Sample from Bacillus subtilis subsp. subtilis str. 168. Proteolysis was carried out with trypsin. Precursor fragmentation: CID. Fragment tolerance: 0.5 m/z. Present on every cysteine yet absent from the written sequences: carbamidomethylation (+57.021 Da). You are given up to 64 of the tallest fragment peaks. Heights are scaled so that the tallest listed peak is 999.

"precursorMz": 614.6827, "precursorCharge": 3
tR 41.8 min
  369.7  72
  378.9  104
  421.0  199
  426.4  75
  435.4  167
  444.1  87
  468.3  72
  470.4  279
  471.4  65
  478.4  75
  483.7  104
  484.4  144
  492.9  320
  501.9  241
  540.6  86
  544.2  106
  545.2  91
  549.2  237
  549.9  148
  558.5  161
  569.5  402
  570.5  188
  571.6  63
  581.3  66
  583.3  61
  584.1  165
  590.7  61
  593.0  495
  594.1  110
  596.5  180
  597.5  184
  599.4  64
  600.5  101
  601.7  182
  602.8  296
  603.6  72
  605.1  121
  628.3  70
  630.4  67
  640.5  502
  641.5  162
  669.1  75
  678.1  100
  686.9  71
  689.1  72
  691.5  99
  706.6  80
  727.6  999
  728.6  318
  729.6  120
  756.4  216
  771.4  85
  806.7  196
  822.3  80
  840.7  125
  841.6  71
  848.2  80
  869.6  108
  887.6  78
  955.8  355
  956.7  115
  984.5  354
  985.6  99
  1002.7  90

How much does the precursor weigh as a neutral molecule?
1841.026 Da, obtained as 3 × (m/z − 1.00728).

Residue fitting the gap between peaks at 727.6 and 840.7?
The observed gap, 113.1, agrees with the residue mass of leucine or isoleucine (L/I), 113.1.

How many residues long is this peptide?
The peptide is 17 residues long.

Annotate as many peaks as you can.
  470.4 y4
  569.5 y5
  640.5 y6
  727.6 y7
  840.7 y8
  421.0 y8++
  955.8 y9
  478.4 y9++
  806.7 y15++
  887.6 b8
  501.9 b9++
  558.5 b10++
  686.9 b13++
  756.4 b7-H2O
  869.6 b8-H2O
  435.4 b8-H2O++
  984.5 b9-H2O
  492.9 b9-H2O++
  593.0 b11-H2O++
  678.1 b13-H2O++
  471.4 y4 M+1
  570.5 y5 M+1
  641.5 y6 M+1
  728.6 y7 M+1
  841.6 y8 M+1
  956.7 y9 M+1
  985.6 b9-H2O M+1

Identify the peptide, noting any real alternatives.
ETATRNTLDISAVPILK, probability 99%

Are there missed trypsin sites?
1, C-terminal to R5.

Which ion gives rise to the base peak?
Ion: y7. m/z: 727.6. Corresponds to the last 7 residues (SAVPILK), charge 1+.

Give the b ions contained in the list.
b8, b9, b10 and b13.

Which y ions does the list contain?
y4, y5, y6, y7, y8, y9 and y15.